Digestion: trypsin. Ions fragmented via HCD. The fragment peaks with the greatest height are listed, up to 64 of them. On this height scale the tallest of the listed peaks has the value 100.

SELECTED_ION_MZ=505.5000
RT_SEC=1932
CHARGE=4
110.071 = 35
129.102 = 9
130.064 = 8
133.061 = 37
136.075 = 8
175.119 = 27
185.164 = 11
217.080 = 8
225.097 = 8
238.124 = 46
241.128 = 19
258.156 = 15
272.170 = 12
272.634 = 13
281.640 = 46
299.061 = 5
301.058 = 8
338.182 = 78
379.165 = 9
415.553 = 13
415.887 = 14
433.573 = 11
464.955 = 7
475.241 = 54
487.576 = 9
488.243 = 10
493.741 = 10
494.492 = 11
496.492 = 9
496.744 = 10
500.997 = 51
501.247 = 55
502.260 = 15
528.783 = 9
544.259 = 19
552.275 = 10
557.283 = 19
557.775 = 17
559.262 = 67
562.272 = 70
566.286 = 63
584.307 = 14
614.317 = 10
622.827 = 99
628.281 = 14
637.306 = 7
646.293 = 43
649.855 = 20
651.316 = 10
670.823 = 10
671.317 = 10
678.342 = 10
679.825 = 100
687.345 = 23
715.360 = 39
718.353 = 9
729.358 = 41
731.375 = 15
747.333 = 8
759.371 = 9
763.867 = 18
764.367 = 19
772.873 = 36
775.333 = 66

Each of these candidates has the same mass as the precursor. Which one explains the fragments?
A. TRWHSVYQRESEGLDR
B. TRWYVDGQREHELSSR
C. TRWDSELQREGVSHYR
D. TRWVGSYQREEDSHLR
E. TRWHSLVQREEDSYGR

Option C. Series b and y, matched ions: 2 for A, 2 for B, 20 for C, 3 for D and 2 for E.

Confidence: 0.99
Matched peaks: 110.071 (imm. H), 136.075 (imm. Y), 175.119 (y1), 217.080 (internal-SE), 225.097 (internal-SH), 238.124 (y3++), 241.128 (b2-NH3), 258.156 (b2), 272.634 (y4-H2O++), 281.640 (y4++), 338.182 (y2), 379.165 (b6-H2O++), 415.553 (y10+++), 415.887 (y10+++ iso1), 475.241 (y3), 487.576 (y12+++), 493.741 (y8-NH3++), 500.997 (prec-H2O++++), 501.247 (prec-NH3++++), 502.260 (y8++), 544.259 (y4-H2O), 557.283 (y9-H2O++), 557.775 (y9-NH3++), 559.262 (b4), 562.272 (y4), 566.286 (y9++), 614.317 (y10-NH3++), 622.827 (y10++), 628.281 (b5-H2O), 646.293 (b5), 651.316 (b10++), 670.823 (b11-H2O++), 671.317 (b11-NH3++), 678.342 (y11-H2O++), 679.825 (b11++), 687.345 (y11++), 729.358 (b12++), 763.867 (b13-H2O++), 764.367 (b13-NH3++), 772.873 (b13++), 775.333 (b6)